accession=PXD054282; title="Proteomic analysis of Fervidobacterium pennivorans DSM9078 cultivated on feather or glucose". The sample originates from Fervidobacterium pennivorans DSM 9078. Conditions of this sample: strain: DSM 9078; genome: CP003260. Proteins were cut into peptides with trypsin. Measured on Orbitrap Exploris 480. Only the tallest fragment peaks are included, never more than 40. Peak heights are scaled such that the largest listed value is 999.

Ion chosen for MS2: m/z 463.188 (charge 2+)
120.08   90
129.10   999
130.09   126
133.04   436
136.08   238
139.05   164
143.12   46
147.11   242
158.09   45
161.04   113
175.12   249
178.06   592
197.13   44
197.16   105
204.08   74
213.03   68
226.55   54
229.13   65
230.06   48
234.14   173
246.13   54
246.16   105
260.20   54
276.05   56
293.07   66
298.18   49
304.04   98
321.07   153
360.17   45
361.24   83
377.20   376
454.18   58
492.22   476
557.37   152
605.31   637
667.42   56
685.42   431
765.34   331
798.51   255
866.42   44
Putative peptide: C(cam)C(cam)LDMAR
Confidence in the match: secure
PTMs: carbamidomethylation on C1 and carbamidomethylation on C2
Bond coverage: 6 of 6
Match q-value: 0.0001
From protein: Fructose-1-phosphate kinase/fructose-6-phosphate kinase (Ferpe_1080, H9UCE2)
Protein's organism: Fervidobacterium pennivorans
Observed mass: 924.361 Da
Stretches of unproven order: none
Peak annotations:
a1: 133.04
y1-17: 158.09
y1: 175.12
y2-17: 229.13
y2: 246.16
a2: 293.07
b2: 321.07
y3-17: 360.17
y3: 377.20
prec-18^2: 454.18
y4: 492.22
y5: 605.31
y6: 765.34